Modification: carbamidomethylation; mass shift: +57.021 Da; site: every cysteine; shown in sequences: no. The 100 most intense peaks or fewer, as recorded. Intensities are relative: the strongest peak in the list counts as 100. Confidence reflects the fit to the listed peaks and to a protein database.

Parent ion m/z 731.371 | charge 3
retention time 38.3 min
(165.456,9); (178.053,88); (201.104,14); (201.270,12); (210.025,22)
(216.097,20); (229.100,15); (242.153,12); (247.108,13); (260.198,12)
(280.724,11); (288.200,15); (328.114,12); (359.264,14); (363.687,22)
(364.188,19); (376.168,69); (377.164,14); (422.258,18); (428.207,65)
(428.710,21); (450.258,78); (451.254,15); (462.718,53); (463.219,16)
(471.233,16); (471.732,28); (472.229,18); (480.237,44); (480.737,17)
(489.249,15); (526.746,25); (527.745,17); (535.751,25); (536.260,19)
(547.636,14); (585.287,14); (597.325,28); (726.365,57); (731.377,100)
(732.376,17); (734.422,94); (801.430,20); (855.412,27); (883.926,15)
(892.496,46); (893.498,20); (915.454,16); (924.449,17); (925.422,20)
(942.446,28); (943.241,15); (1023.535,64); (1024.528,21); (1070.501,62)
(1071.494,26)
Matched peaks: y6 734.422; b4 450.258; internal PMF 376.168; b7²⁺ 428.207; y9 1023.535; b9 1070.501; b6 726.365; b8-H2O²⁺ 462.718; y8 892.496; b8 942.446; b5 597.325; b8²⁺ 471.732; b7 855.412; b9-H2O²⁺ 526.746; b9²⁺ 535.751; b6²⁺ 363.687; b7²⁺ 13C 428.710; y8 13C 893.498; internal SQ 216.097; b8-NH3 925.422; b6²⁺ 13C 364.188; a4 422.258; b8²⁺ 13C 472.229; b8-H2O²⁺ 13C 463.219; internal PMFI 489.249; internal PM 229.100; b10²⁺ 585.287; y3 359.264; internal PM-CO 201.104
Shortlist: {"RGHVFEESQVMGTPMFIVK": "very strong"}
Elemental formula: C98H154N26O27S2 | Calculated monoisotopic mass: 2191.0918 Da | Intensity explained: 62% | Bond coverage: 10 of 18 | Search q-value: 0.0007 | Protein: Elongation factor 2 (EF2, C0HAQ6) | Location: 767-785 | Taxon: Salmo salar | Order taken from the database: R1-V4, G12-T13, P14-F16, I17-K19

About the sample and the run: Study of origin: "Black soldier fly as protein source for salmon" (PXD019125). The origin of the sample is Salmo salar. The study tested how diets with graded levels of black soldier fly larvae meal or paste, replacing part of the protein of a fishmeal and plant protein control diet, affect gut health, immune response and the skin mucus proteome of pre-smolt Atlantic salmon. Seven diets (two controls, three larvae meal levels, two larvae paste levels) were fed to triplicate tanks for seven weeks, and skin mucus from three fish per diet was analysed by label-free proteomics. Sample details: material: skin mucus; time: 7 weeks of feeding. Proteins were proteolysed with trypsin. The peptide ions were fragmented by HCD; the mass spectrometer was Q Exactive.